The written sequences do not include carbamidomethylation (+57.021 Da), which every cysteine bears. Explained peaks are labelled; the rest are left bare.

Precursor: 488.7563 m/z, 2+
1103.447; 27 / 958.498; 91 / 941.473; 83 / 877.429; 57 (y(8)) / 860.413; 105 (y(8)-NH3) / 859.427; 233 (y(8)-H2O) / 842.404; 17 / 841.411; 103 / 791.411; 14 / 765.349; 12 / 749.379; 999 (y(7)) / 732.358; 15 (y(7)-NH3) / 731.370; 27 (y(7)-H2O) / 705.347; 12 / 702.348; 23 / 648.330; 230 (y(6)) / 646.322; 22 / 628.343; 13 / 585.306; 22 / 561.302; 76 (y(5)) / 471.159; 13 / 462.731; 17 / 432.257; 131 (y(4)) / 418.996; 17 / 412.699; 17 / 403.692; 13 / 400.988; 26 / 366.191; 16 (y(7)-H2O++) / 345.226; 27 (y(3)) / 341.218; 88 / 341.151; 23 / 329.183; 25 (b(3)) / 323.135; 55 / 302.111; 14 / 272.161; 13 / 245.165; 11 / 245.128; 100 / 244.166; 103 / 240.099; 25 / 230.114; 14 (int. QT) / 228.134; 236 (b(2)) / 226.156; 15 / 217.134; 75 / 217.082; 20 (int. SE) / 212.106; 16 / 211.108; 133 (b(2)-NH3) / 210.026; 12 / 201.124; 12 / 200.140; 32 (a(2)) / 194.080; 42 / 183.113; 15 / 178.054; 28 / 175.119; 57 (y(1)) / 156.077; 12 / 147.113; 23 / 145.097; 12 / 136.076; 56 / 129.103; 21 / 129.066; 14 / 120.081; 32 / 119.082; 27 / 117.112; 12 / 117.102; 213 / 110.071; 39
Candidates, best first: {"VQTSESGLR": 0.99}
Calculated mass: 975.4985 Da | Precursor mass error: -0.5 ppm | Protein: Heterogeneous nuclear ribonucleoprotein A0 (HNRNPA0, Q13151) | Residues: 16-24 | Taxon: Homo sapiens | Cleavage: one end was not made by the enzyme | Order taken from the database: G7-L8

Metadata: The specimen is from Homo sapiens. Recorded for this sample: strain: HEK293T; material: cell lysate immunoprecipitate; genotype: overexpression of tagged ZMYND8, ubiquitin and SPOP. For digestion, trypsin was used. The mass spectrometer used for acquisition was LTQ Orbitrap Elite. Processing: isotope clusters collapsed and converted to charge 1; other peaks left as measured.